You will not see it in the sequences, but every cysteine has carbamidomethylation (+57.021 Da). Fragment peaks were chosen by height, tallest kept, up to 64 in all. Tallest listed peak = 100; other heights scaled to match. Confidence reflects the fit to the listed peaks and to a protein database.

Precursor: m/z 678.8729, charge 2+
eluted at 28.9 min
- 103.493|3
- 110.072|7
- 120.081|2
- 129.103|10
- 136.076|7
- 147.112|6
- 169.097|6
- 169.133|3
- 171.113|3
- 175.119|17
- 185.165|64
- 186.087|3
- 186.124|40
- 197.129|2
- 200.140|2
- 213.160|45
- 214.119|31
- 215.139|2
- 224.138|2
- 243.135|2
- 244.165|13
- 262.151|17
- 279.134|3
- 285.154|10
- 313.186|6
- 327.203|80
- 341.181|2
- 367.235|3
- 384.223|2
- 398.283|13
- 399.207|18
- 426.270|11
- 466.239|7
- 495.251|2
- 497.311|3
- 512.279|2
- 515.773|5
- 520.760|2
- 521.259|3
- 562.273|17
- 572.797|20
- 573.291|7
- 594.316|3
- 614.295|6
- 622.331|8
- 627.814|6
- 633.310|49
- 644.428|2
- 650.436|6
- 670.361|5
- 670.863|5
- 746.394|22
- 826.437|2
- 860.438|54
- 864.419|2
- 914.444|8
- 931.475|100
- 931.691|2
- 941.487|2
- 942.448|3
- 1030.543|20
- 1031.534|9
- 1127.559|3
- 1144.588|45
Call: LVNVANIAYHSR, probability 99%
Molecular formula: C60H97N19O17
Theoretical neutral mass: 1355.7310 Da
Error: +0.2 ppm
Bonds covered: 11 of 11
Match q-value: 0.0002
Taxon: Psylliodes chrysocephalus
Neutral mass: 1355.731 Da
Ion assignments:
- 103.493|3 "none"
- 110.072|7 "H immonium"
- 120.081|2 "none"
- 129.103|10 "none"
- 136.076|7 "Y immonium"
- 147.112|6 "none"
- 169.097|6 "none"
- 169.133|3 "none"
- 171.113|3 "int(VA)"
- 175.119|17 "y1"
- 185.165|64 "a2"
- 186.087|3 "int(AN)"
- 186.124|40 "int(VN-CO)"
- 197.129|2 "none"
- 200.140|2 "none"
- 213.160|45 "b2"
- 214.119|31 "int(VN)"
- 215.139|2 "none"
- 224.138|2 "none"
- 243.135|2 "none"
- 244.165|13 "none"
- 262.151|17 "y2"
- 279.134|3 "none"
- 285.154|10 "int(NVA)"
- 313.186|6 "int(VNV)"
- 327.203|80 "b3"
- 341.181|2 "none"
- 367.235|3 "none"
- 384.223|2 "int(VNVA)"
- 398.283|13 "none"
- 399.207|18 "y3"
- 426.270|11 "b4"
- 466.239|7 "y8++"
- 495.251|2 "none"
- 497.311|3 "b5"
- 512.279|2 "none"
- 515.773|5 "y9++"
- 520.760|2 "none"
- 521.259|3 "none"
- 562.273|17 "y4"
- 572.797|20 "y10++"
- 573.291|7 "none"
- 594.316|3 "none"
- 614.295|6 "none"
- 622.331|8 "y11++"
- 627.814|6 "none"
- 633.310|49 "y5"
- 644.428|2 "none"
- 650.436|6 "none"
- 670.361|5 "prec-NH3++"
- 670.863|5 "prec-NH3++ isotope"
- 746.394|22 "y6"
- 826.437|2 "none"
- 860.438|54 "y7"
- 864.419|2 "none"
- 914.444|8 "y8-NH3"
- 931.475|100 "y8"
- 931.691|2 "none"
- 941.487|2 "none"
- 942.448|3 "none"
- 1030.543|20 "y9"
- 1031.534|9 "none"
- 1127.559|3 "y10-NH3"
- 1144.588|45 "y10"

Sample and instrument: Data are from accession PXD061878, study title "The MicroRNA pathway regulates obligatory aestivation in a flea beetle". The sample analysed here came from Psylliodes chrysocephalus. The sample: material: whole body, adult females (pool of 4). Enzyme: trypsin. These are HCD spectra acquired on Q Exactive.